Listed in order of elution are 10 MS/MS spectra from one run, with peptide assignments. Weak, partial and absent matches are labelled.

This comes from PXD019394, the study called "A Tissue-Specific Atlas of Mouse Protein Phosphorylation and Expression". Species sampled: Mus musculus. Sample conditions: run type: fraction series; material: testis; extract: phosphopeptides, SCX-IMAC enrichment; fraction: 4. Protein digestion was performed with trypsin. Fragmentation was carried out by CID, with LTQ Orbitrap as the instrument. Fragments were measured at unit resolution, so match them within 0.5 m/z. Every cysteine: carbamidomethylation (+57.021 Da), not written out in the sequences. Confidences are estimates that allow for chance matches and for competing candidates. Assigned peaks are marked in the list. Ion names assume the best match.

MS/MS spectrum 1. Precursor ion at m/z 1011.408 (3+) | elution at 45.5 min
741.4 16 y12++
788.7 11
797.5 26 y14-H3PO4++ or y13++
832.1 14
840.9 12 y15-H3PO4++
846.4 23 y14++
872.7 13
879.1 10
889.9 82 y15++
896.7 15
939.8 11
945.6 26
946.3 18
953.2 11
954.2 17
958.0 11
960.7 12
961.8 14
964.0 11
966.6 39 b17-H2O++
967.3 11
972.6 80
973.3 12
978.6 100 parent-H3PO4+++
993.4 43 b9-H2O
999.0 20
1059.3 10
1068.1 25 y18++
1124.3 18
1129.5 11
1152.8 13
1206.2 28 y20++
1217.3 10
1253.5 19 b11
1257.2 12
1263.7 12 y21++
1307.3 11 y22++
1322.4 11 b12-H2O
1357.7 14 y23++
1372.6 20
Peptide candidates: {"STETSDFENIESPLNERGS(+79.97)STS(+79.97)VDNR isolated at M+1": "outside chance, 20%", "STETSDFENIESPLNERGSS(+79.97)TS(+79.97)VDNR isolated at M+1": "outside chance, 20%", "STETSDFENIESPLNERGS(+79.97)S(+79.97)TSVDNR isolated at M+1": "outside chance, 15%", "STETSDFENIESPLNERGS(+79.97)ST(+79.97)SVDNR isolated at M+1": "outside chance, 10%"}
Observed mass: 3031.202 Da (M+1 peak)

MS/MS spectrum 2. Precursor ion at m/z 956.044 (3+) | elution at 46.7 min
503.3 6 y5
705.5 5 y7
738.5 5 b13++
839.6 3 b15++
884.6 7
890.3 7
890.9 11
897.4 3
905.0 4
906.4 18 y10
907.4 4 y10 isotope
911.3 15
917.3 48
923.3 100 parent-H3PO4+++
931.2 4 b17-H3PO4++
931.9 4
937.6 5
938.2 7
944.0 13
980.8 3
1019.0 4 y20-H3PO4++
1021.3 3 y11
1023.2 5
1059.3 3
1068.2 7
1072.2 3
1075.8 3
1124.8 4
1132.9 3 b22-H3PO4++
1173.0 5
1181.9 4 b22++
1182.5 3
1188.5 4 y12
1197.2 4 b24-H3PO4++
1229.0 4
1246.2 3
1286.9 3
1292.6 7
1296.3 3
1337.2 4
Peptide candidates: {"APLSFTNPLHS(+79.97)DDSDS(+79.97)DGGSSDGAVTR isolated at M+1": "outside chance, 30%", "APLSFTNPLHS(+79.97)DDS(+79.97)DSDGGSSDGAVTR isolated at M+1": "outside chance, 20%", "APLSFTNPLHSDDS(+79.97)DS(+79.97)DGGSSDGAVTR isolated at M+1": "outside chance, 15%"}
Observed mass: 2865.110 Da (M+1 peak)

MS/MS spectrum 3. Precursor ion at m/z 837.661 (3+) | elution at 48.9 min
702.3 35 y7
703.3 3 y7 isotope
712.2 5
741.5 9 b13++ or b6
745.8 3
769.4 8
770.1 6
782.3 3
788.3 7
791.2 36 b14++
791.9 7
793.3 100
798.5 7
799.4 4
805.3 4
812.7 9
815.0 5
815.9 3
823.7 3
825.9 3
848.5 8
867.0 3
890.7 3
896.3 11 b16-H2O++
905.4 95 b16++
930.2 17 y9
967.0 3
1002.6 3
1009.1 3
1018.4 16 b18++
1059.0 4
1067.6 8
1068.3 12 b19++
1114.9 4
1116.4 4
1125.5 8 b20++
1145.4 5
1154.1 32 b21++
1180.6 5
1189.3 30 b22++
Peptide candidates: {"FSEMMDHMGGDEDVDLPEVDGAD": "probable, 90%"}
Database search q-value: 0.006
From protein: Prostaglandin E synthase 3 (Ptges3, Q9R0Q7)
Residues: 123-145
Species: Mus musculus
Observed mass: 2509.961 Da

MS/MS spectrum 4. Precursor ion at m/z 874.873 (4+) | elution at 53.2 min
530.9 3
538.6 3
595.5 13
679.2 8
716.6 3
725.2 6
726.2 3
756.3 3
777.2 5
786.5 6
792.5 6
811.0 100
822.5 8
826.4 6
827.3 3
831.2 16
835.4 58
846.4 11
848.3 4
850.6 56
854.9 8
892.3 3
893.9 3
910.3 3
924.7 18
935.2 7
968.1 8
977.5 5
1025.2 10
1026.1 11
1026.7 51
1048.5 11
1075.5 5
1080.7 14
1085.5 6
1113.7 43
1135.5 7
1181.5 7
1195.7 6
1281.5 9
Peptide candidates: none found
Observed mass: 3495.463 Da

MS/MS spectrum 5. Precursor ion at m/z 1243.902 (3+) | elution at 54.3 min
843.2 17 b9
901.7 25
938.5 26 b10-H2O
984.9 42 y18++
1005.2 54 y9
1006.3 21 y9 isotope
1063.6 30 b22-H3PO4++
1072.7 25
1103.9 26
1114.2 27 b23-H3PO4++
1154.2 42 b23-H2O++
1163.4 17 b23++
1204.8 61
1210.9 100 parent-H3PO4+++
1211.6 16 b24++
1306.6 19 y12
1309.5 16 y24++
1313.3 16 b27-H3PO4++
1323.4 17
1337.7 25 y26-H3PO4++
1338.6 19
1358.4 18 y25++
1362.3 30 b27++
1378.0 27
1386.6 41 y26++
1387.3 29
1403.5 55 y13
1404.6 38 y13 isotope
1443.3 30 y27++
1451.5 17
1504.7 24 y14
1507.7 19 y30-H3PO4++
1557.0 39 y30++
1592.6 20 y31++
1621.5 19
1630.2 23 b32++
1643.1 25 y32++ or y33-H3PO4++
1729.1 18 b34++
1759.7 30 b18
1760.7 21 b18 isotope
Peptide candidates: {"SQEVTAGGILGPGNHLLDS(+79.97)PSLTPGEDGDS(+79.97)PVPTPR isolated at M+2": "uncertain, 50%", "SQEVTAGGILGPGNHLLDS(+79.97)PSLTPGEDGDSPVPT(+79.97)PR isolated at M+2": "outside chance, 35%"}
Observed mass: 3728.684 Da (M+2 peak)

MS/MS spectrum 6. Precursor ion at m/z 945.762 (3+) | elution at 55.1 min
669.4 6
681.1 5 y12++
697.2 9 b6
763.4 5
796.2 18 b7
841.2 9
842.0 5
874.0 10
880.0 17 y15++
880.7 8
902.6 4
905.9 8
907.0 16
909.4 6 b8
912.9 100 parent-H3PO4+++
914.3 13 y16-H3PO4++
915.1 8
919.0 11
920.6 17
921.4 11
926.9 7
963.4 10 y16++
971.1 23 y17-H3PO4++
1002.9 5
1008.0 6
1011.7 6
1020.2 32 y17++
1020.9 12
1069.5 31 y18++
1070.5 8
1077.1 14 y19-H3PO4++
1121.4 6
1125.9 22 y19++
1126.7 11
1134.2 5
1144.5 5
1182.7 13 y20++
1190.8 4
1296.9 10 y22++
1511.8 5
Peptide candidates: {"LEDLLIVIS(+79.97)DS(+79.97)DGEETKEENGLQK isolated at M+1": "uncertain, 50%", "LEDLLIVISDS(+79.97)DGEET(+79.97)KEENGLQK isolated at M+1": "outside chance, 25%", "LEDLLIVIS(+79.97)DSDGEET(+79.97)KEENGLQK isolated at M+1": "outside chance, 15%"}
From protein: BRCA1-A complex subunit RAP80 (Uimc1, Q5U5Q9)
Residues: 36-59
Species: Mus musculus
Observed mass: 2834.264 Da (M+1 peak)

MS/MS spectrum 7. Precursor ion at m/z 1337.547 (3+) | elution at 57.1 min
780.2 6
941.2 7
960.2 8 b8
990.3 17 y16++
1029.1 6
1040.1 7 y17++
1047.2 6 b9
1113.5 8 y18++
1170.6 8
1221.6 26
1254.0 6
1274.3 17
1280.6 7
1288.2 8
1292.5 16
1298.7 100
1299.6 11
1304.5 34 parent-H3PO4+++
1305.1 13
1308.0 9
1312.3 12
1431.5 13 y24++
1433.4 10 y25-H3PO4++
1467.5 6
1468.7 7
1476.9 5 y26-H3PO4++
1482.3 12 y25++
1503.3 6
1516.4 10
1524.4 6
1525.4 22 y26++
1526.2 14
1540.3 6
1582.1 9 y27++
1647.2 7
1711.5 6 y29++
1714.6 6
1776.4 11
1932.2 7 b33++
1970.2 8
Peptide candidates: {"SQEDEEEISTSPGVS(+79.97)EFVSDAFDTCS(+79.97)LN(+0.98)QEDLRK isolated at M+1": "uncertain, 45%", "SQEDEEEISTSPGVS(+79.97)EFVSDAFDTCS(+79.97)LNQ(+0.98)EDLRK isolated at M+1": "outside chance, 10%"}
Observed mass: 4009.619 Da (M+1 peak)

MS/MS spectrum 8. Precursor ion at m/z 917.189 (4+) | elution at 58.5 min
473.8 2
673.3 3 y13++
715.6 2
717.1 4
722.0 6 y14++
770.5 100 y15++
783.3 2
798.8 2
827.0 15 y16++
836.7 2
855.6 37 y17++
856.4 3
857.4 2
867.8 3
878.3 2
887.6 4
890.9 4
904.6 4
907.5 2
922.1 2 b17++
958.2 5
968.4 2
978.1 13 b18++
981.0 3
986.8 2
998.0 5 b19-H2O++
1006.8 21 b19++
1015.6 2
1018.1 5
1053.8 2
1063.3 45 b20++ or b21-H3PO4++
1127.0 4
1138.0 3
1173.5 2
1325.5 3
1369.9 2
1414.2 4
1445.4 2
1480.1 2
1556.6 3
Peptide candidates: {"TITAT(+79.97)PEGS(+79.97)PEAVDLSLIGLPPPMSQRPGSASATR isolated at M+1": "outside chance, 25%", "TITAT(+79.97)PEGSPEAVDLS(+79.97)LIGLPPPMSQRPGSASATR isolated at M+1": "outside chance, 10%", "T(+79.97)ITATPEGS(+79.97)PEAVDLSLIGLPPPMSQRPGSASATR isolated at M+1": "outside chance, 10%", "TITATPEGS(+79.97)PEAVDLS(+79.97)LIGLPPPMSQRPGSASATR isolated at M+1": "outside chance, 10%"}
Observed mass: 3664.727 Da (M+1 peak)

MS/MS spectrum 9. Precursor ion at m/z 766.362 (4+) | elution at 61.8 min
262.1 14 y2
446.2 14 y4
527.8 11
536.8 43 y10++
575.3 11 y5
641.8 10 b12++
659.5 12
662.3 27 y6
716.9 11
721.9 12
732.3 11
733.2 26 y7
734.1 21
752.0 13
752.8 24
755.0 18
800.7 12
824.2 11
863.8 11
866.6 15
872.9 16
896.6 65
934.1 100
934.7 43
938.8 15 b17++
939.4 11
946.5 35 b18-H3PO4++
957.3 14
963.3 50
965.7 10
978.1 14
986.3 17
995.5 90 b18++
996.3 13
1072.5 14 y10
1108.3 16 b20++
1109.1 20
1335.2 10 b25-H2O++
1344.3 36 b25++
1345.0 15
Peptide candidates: {"TRS(+79.97)PDVISSASTALS(+79.97)QDIPEIASEALSR isolated at M+1": "outside chance, 30%", "TRS(+79.97)PDVISSAS(+79.97)TALSQDIPEIASEALSR isolated at M+1": "outside chance, 10%", "TRSPDVIS(+79.97)SASTALS(+79.97)QDIPEIASEALSR isolated at M+1": "outside chance, 5%", "TRSPDVISS(+79.97)ASTALS(+79.97)QDIPEIASEALSR isolated at M+1": "outside chance, 5%"}
Observed mass: 3061.419 Da (M+1 peak)

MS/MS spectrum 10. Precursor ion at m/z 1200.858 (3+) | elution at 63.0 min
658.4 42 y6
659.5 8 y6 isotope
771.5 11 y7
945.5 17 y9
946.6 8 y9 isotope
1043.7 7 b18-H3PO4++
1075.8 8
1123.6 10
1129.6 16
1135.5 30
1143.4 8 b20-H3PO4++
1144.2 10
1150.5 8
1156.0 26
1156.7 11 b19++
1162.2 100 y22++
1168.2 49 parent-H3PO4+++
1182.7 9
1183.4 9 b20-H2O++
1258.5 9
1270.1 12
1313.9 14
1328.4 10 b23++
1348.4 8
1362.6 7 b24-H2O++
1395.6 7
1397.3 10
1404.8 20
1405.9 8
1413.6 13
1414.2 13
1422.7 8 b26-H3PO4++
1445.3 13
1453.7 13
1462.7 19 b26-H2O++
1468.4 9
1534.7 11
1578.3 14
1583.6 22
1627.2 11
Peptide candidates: {"S(+79.97)DDELLDDFFHDQSTATS(+79.97)QAGTLSSIPTALTR isolated at M+1": "outside chance, 25%", "S(+79.97)DDELLDDFFHDQS(+79.97)TATSQAGTLSSIPTALTR isolated at M+1": "outside chance, 15%", "S(+79.97)DDELLDDFFHDQSTAT(+79.97)SQAGTLSSIPTALTR isolated at M+1": "outside chance, 10%", "S(+79.97)DDELLDDFFHDQSTATSQAGT(+79.97)LSSIPTALTR isolated at M+1": "outside chance, 10%"}
Observed mass: 3599.552 Da (M+1 peak)